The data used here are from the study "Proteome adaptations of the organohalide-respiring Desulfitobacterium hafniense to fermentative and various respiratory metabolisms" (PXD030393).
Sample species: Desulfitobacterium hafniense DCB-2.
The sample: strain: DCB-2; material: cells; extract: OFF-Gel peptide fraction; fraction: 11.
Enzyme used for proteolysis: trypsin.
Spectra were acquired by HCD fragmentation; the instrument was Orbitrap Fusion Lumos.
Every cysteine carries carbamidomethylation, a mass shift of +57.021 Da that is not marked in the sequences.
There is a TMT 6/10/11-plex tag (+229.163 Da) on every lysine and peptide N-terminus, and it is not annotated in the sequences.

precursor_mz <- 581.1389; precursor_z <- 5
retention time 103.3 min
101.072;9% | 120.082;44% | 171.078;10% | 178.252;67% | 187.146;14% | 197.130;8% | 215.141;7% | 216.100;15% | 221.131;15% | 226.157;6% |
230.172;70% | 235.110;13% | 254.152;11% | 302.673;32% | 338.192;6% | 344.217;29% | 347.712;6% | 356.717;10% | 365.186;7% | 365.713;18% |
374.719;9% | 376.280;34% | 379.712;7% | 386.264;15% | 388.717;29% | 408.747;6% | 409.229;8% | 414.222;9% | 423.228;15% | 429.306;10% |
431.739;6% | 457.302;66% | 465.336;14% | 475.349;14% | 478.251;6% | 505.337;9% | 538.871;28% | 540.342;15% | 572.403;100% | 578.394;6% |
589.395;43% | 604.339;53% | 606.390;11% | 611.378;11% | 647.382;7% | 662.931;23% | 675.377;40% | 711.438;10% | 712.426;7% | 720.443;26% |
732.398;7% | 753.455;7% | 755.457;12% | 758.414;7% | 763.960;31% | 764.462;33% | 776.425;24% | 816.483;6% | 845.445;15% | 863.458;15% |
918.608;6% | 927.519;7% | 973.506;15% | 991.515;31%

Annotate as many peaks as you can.
376.280: y1 +K
475.349: y2 +V
572.403: y3 +P
465.336: y4^2 +K
538.871: y5^2 +F
589.395: y6^2 +T
662.931: y7^2 +F
720.443: y8^2 +D
763.960: y9^2 +S
344.217: b1 +N
457.302: b2 +L
604.339: b3 +M[+15.9949]
675.377: b4 +A
776.425: b5 +T
863.458: b6 +S
991.515: b7 +Q
711.438: y8-H2O^2
540.342: b3-CH4SO
611.378: b4-CH4SO
712.426: b5-CH4SO
758.414: b5-H2O
845.445: b6-H2O
927.519: b7-CH4SO
973.506: b7-H2O
429.306: a2
647.382: a4
187.146: int(TL-CO)
197.130: int(PV)
215.141: int(TL)
216.100: int(SQ)
505.337: int(FK)
606.390: int(TFK)
753.455: int(FTFK)
101.072: imm Q
120.082: imm F
230.172: intact tag
764.462: y9^2+i

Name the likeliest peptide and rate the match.
1. NLM[+15.9949]ATSQIGTLSDFTFKPVK	secure, 99%

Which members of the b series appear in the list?
b1, b2, b3, b4, b5, b6 and b7.